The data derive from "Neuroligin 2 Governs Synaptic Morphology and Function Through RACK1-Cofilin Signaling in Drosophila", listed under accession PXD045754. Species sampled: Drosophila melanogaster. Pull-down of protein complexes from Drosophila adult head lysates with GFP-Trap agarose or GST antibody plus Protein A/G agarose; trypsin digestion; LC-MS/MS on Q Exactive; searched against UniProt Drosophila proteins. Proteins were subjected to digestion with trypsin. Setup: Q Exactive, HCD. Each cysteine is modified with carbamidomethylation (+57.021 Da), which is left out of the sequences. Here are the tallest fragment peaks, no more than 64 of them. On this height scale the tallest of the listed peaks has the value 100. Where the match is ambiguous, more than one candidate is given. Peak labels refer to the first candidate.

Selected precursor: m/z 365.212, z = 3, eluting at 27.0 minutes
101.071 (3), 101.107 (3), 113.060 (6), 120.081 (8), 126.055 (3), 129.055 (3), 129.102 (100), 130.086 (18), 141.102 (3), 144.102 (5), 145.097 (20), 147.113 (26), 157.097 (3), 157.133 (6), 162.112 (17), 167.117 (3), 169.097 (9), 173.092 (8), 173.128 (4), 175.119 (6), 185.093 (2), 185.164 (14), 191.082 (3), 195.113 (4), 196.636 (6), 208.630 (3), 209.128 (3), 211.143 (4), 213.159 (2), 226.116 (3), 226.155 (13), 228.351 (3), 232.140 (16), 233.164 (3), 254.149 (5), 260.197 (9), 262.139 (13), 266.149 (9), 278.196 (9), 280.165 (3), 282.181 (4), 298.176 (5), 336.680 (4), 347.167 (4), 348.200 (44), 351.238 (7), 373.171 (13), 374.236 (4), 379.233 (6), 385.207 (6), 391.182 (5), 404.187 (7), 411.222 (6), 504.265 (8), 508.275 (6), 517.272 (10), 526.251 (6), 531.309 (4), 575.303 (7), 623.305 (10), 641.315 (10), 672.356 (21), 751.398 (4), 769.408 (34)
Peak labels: 101.11 immonium K | 129.10 y1-H2O | 130.09 y1-NH3 | 147.11 y1 | 262.14 y2 | 266.15 int(PPA) | 282.18 int(PAI) | 336.68 y6++ | 373.17 y3-H2O | 379.23 int(PPAI) | 385.21 y7++ | 391.18 y3 | 411.22 int(PAIE) | 504.27 y4 | 508.28 int(PPAIE) | 526.25 int(PAIED) | 575.30 y5 | 623.31 int(PPAIED) | 672.36 y6 | 751.40 y7-H2O | 769.41 y7
First choice: VPKPPAIEDK
Certainty: 0.99
Formula: C50H84N12O15 | Calculated monoisotopic mass: 1092.6179 Da | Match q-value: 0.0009 | From protein: Heat shock protein 23 (Hsp23, P02516) | Observed mass: 1092.614 Da